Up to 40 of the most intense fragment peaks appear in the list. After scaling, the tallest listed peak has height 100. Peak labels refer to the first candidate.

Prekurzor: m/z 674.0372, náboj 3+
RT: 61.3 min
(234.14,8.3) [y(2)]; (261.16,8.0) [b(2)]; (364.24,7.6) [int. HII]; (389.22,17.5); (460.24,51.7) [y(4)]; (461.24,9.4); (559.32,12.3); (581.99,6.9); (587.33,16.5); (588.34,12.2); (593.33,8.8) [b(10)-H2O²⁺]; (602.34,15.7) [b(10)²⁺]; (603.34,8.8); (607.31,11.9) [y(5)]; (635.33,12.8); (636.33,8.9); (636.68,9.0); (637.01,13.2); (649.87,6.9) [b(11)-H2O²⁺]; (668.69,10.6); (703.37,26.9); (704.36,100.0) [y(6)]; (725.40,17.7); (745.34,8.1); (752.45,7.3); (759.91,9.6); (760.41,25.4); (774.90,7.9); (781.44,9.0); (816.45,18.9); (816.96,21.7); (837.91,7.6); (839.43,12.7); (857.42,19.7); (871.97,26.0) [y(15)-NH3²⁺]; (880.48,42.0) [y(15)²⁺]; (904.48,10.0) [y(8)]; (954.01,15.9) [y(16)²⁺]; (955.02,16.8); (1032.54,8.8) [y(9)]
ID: LFHIINHIQSIPFPESK
Confidence in the match: firm
Runners-up: none
Modifications: none
Calculated monoisotopic mass: 2019.0942 Da
Matched intensity: 48%
Bond coverage: 9 of 16
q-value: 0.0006
Measured neutral mass: 2019.090 Da

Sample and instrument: Source organism: Adineta vaga. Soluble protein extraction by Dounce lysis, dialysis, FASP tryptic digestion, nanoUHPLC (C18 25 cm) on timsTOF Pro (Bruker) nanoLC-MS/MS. Sample details: material: whole animal soluble protein extract. Protease for the digest: trypsin. The experiment used timsTOF Pro as its mass spectrometer.